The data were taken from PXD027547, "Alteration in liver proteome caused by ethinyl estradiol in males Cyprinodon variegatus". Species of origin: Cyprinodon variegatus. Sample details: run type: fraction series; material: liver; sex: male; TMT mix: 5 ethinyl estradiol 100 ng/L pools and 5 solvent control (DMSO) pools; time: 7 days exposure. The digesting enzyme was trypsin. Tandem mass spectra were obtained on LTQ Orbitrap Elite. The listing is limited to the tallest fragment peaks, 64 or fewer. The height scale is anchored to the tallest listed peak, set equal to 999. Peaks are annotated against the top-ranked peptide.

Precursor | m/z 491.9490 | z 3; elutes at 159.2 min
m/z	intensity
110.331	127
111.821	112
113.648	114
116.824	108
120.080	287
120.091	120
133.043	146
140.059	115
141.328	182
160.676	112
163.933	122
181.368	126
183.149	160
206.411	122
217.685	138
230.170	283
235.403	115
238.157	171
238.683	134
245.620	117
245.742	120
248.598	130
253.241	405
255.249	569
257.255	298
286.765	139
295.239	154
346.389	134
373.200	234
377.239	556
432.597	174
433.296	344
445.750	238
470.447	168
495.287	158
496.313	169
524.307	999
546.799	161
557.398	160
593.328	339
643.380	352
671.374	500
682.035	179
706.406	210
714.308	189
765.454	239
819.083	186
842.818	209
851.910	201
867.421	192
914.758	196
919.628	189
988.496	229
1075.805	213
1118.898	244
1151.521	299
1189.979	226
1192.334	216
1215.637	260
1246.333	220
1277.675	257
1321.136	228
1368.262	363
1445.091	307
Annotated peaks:
ion	m/z
y2	433.296
y3	593.328
y4	706.406
b1	377.239
b2	524.307
b3	671.374
a2	496.313
a3	643.380
F immonium	120.080
C(cam) immonium	133.043
whole tag	230.170
Best hit: (+229.16)-FFFPLC(+57.02)GK(+229.16)
How sure: 99%
Also possible: none found
Elemental formula: C67[13C]8H110N12[15N]2O14S
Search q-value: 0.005